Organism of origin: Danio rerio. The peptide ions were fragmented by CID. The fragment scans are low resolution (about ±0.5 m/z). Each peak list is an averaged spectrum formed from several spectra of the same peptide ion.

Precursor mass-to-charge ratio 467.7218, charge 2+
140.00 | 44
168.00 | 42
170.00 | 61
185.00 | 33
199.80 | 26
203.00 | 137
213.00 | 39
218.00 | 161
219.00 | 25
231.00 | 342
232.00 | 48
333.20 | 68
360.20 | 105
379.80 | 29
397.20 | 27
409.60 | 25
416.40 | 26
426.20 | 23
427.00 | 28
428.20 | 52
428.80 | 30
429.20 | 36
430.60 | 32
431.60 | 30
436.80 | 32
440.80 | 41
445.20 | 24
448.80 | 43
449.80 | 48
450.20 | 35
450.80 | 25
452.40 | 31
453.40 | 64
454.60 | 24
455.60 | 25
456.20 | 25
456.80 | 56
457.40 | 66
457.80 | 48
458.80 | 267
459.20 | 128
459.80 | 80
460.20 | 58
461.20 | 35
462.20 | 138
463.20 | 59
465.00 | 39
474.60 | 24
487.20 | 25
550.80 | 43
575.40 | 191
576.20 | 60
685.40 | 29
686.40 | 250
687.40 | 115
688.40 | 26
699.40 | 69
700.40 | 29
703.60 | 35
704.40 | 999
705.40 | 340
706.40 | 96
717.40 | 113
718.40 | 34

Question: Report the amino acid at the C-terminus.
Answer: Lysine, K.

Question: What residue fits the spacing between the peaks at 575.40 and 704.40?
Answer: The residue mass of glutamate (E) is 129.04, which matches the gap of 129.00.

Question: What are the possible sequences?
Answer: {"TEELEDAK": 0.99}

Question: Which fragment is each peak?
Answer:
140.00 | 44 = unknown
168.00 | 42 = unknown
170.00 | 61 = unknown
185.00 | 33 = unknown
199.80 | 26 = unknown
203.00 | 137 = a(2)
213.00 | 39 = unknown
218.00 | 161 = y(2)
219.00 | 25 = unknown
231.00 | 342 = b(2)
232.00 | 48 = unknown
333.20 | 68 = y(3)
360.20 | 105 = b(3)
379.80 | 29 = unknown
397.20 | 27 = unknown
409.60 | 25 = unknown
416.40 | 26 = unknown
426.20 | 23 = unknown
427.00 | 28 = unknown
428.20 | 52 = unknown
428.80 | 30 = unknown
429.20 | 36 = unknown
430.60 | 32 = unknown
431.60 | 30 = unknown
436.80 | 32 = unknown
440.80 | 41 = unknown
445.20 | 24 = unknown
448.80 | 43 = unknown
449.80 | 48 = unknown
450.20 | 35 = unknown
450.80 | 25 = unknown
452.40 | 31 = unknown
453.40 | 64 = unknown
454.60 | 24 = unknown
455.60 | 25 = unknown
456.20 | 25 = unknown
456.80 | 56 = unknown
457.40 | 66 = unknown
457.80 | 48 = unknown
458.80 | 267 = prec-H2O(2+)
459.20 | 128 = unknown
459.80 | 80 = unknown
460.20 | 58 = unknown
461.20 | 35 = unknown
462.20 | 138 = y(4)
463.20 | 59 = y(4) isotope
465.00 | 39 = unknown
474.60 | 24 = unknown
487.20 | 25 = unknown
550.80 | 43 = unknown
575.40 | 191 = y(5)
576.20 | 60 = unknown
685.40 | 29 = unknown
686.40 | 250 = y(6)-H2O
687.40 | 115 = y(6)-H2O isotope
688.40 | 26 = unknown
699.40 | 69 = b(6)-H2O
700.40 | 29 = b(6)-H2O isotope
703.60 | 35 = unknown
704.40 | 999 = y(6)
705.40 | 340 = y(6) isotope
706.40 | 96 = unknown
717.40 | 113 = b(6)
718.40 | 34 = b(6) isotope

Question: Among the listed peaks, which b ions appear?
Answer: b2, b3 and b6.

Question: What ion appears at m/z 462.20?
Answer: m/z 462.20: y(4), the last 4 residues (EDAK), charge 1+.

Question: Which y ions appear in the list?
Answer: y2, y3, y4, y5 and y6.

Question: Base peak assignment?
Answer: m/z 704.40 is due to y(6), that is, the last 6 residues (ELEDAK), charge 1+.